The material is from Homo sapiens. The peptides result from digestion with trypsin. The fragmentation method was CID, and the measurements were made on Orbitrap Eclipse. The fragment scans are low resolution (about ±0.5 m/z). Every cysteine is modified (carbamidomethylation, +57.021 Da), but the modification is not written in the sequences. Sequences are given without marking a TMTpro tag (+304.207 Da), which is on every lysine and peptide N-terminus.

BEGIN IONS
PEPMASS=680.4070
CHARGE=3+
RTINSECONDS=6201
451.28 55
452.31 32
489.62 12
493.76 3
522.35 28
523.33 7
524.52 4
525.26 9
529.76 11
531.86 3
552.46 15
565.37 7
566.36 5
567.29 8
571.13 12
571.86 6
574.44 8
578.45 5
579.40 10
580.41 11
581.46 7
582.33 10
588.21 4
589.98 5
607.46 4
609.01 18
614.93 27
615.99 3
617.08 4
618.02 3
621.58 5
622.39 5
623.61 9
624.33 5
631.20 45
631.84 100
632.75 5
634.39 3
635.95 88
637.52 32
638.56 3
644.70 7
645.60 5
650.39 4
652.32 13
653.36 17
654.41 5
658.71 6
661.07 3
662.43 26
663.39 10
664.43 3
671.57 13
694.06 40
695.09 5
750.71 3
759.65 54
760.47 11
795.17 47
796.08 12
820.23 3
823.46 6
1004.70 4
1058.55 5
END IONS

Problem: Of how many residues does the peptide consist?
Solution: Length: 14 residues.

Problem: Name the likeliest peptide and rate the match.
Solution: VGEDVSLVLGIMAK (confidence 99%)

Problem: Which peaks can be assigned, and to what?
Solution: 451.28 = y1; 522.35 = y2; 653.36 = y3; 823.46 = y5; 1004.70 = b7; 552.46 = b8²⁺; 609.01 = b9²⁺; 637.52 = b10²⁺; 694.06 = b11²⁺; 759.65 = b12²⁺; 795.17 = b13²⁺; 523.33 = y2 13C; 654.41 = y3 13C

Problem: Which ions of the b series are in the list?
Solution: b7, b8, b9, b10, b11, b12 and b13.